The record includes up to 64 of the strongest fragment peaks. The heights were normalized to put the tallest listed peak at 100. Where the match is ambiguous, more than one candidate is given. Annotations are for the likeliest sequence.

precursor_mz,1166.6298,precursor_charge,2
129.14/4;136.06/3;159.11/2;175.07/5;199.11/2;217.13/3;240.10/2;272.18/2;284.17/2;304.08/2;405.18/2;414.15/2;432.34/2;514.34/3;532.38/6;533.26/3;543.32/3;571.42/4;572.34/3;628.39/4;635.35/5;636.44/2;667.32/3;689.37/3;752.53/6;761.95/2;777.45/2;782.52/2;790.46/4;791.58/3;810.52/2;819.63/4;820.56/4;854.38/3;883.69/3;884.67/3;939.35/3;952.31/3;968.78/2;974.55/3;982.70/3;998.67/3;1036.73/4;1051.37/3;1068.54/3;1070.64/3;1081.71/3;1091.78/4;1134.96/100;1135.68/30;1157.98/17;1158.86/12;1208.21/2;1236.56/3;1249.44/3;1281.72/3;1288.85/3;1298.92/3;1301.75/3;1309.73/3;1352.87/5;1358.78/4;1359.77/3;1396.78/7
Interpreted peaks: 175.07 [y1], 240.10 [b3-18], 304.08 [y2], 405.18 [b4], 635.35 [y5], 636.44 [y5 M+1], 689.37 [b6], 1157.98 [prec-18^2], 1301.75 [b12]
First choice: EAGFKRPVVLFGPIADIAM[Oxidation]ER - 90%
Formula: C106H170N28O29S | Calculated mass: 2331.2409 Da | Matched intensity: 12% | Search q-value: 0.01 | Measured neutral mass: 2331.245 Da | Order not fixed by the main ion series: E1-F4, K5-R6, P7-G12, P13-D16, I17-M19

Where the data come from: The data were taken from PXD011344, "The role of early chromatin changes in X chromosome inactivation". Sample origin: Mus musculus. Conditions of this sample: strain: TX1072 female embryonic stem cell line or derived clone; material: embryonic stem cell nuclear extract; extract: anti-FLAG immunoprecipitation, on-bead digest. The peptides come from proteins digested with trypsin. Instrument = Orbitrap Fusion; fragmentation = HCD. Fragments were measured at unit resolution, so match them within 0.5 m/z.